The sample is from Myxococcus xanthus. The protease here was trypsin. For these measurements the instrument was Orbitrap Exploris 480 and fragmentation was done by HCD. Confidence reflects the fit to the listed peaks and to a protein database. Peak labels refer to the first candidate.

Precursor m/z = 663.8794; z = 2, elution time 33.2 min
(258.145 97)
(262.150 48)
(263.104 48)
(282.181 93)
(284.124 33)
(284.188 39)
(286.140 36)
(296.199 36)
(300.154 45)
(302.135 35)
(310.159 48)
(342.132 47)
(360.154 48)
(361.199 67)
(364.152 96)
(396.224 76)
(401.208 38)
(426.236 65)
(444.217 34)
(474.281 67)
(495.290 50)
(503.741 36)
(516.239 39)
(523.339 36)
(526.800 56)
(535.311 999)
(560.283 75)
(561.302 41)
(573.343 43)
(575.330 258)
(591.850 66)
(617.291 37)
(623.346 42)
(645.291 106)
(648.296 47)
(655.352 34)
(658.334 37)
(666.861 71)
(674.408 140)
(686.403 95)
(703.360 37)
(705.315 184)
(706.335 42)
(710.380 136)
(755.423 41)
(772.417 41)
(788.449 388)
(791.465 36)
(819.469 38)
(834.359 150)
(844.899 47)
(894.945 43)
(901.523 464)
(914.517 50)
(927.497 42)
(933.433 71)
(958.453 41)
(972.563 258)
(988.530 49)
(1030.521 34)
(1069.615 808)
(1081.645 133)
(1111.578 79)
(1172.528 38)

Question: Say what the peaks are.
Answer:
258.15 → b3
282.18 → int LPA
361.20 → y2
396.22 → int PALN
426.24 → b5
474.28 → y3
495.29 → int PALNV
526.80 → y9-17^2
535.31 → y9^2
575.33 → y4
591.85 → y10^2
788.45 → y6
901.52 → y7
972.56 → y8
1069.62 → y9

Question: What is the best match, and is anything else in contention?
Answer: SGLPALNVTLWR, very strong, 99%

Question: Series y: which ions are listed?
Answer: y2, y3, y4, y6, y7, y8, y9 and y10.

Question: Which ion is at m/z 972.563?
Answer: That's y8 at m/z 972.563, in other words the last 8 residues (ALNVTLWR), charge 1+.

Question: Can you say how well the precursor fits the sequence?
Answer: Against the calculated m/z of 663.8801, the error is -1.0 ppm.

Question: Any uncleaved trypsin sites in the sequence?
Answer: Zero.